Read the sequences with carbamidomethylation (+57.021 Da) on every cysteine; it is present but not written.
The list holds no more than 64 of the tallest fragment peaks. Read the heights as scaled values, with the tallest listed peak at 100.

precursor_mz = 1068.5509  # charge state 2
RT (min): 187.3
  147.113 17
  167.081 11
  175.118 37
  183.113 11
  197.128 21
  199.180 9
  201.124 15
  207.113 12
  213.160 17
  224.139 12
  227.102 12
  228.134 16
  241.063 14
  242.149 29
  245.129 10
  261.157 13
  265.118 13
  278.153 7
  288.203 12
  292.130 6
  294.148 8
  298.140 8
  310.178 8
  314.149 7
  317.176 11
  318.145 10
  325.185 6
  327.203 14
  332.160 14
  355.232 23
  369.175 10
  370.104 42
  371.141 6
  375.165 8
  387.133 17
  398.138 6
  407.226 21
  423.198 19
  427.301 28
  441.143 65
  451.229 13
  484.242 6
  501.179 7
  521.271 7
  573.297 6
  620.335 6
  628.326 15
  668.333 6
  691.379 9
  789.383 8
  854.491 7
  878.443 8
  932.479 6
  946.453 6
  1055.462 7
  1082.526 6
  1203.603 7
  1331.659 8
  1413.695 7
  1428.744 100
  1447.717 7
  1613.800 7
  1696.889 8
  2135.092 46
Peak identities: 147.113 y1 | 310.178 y2 | 407.226 y3 | 521.271 y4 | 620.335 y5 | 691.379 y6 | 242.149 b2 | 355.232 b3 | 224.139 b2-H2O
Best candidate: QLIYTYSGLFCVAVNPYK
Assignment confidence: 90%
Could also be: nothing close
Precursor error: +5.2 ppm
Explained intensity: 14%
Backbone bonds with an ion: 8 of 17
Precursor neutral mass: 2135.087 Da
Order not fixed by the main ion series: Q1-L2, Y4-V12

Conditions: Species: Schistosoma mansoni. Peptides were produced with trypsin as the protease.